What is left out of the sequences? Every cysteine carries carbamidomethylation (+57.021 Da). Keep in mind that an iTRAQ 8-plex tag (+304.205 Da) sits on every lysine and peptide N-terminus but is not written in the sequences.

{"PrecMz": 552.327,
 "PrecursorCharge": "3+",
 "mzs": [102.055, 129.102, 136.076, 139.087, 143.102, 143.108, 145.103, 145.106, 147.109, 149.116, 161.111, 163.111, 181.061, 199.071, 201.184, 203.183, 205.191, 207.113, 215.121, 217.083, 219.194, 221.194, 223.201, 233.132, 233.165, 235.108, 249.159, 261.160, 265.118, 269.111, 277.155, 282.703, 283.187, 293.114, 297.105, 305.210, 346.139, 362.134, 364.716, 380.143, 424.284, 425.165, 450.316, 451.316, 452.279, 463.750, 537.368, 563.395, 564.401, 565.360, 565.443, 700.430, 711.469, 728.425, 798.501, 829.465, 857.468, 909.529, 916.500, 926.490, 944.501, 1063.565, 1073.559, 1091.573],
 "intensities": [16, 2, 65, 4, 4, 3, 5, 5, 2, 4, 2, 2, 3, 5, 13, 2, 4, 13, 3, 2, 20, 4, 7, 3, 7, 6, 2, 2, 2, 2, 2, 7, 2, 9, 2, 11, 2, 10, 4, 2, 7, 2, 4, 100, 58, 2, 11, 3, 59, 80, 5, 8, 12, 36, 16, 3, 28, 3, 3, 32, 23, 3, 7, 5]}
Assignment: FLYESFLK (firm)
Theoretical neutral mass: 1653.9592 Da
Explained intensity: 84%
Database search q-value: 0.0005
Source protein: Receptor expression-enhancing protein (PTTT1_LOCUS26660, A0A8J9TNQ9)
Location: 107-114
Measured neutral mass: 1653.959 Da
Fragment ions:
102.055	E immonium
136.076	Y immonium
199.071	internal-ES-H2O
207.113	internal-SF-CO
217.083	internal-ES
233.165	internal-FL-CO
235.108	internal-SF
249.159	internal-LY-CO
261.160	internal-FL
265.118	internal-YE-CO
277.155	internal-LY
282.703	y2++
293.114	internal-YE
305.210	cleaved tag
362.134	internal-YES-H2O
380.143	internal-YES
424.284	a1
451.316	y1
452.279	b1
537.368	a2
564.401	y2
565.360	b2
700.430	a3
711.469	y3
728.425	b3
798.501	y4
857.468	b4
909.529	y5-H2O
916.500	a5
926.490	b5-H2O
944.501	b5
1073.559	b6-H2O
1091.573	b6

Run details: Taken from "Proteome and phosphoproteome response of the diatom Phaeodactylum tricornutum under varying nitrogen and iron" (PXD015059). Organism of origin: Phaeodactylum tricornutum. For digestion, trypsin was used. MS instrument: LTQ Orbitrap Velos.